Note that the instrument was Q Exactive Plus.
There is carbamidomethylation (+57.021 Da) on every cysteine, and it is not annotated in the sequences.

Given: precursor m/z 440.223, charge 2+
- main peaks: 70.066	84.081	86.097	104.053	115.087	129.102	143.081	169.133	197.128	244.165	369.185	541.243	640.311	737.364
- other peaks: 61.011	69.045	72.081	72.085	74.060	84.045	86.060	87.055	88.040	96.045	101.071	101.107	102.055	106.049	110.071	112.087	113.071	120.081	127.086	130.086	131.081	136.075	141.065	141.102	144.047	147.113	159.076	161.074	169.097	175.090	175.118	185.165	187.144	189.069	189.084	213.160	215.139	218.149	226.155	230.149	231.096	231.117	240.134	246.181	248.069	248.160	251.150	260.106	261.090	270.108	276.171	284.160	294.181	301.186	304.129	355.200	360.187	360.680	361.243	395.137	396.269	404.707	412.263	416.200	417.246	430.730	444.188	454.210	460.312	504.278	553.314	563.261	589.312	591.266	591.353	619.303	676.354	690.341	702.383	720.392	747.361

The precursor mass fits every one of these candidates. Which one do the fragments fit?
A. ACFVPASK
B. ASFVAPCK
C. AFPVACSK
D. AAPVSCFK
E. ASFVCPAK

Option D, AAPVSCFK. The matched b and y ions number 3 for A, 3 for B, 2 for C, 10 for D and 4 for E.

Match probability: 99%
Peak identities:
70.066  imm P
72.081  imm V
84.081  imm K-NH3
101.107  imm K
115.087  a2
120.081  imm F
129.102  y1-H2O
130.086  y1-NH3
141.102  int(AP-CO)
143.081  b2
147.113  y1
169.097  int(AP)
169.133  int(PV-CO)
197.128  int(PV)
240.134  b3
248.069  int(SC)
276.171  y2-H2O
284.160  int(PVS)
294.181  y2
355.200  int(APVS)
369.185  y6^2
395.137  int(SCF)
404.707  y7^2
444.188  int(PVSC)
454.210  y3
541.243  y4
591.266  int(PVSCF)
640.311  y5
737.364  y6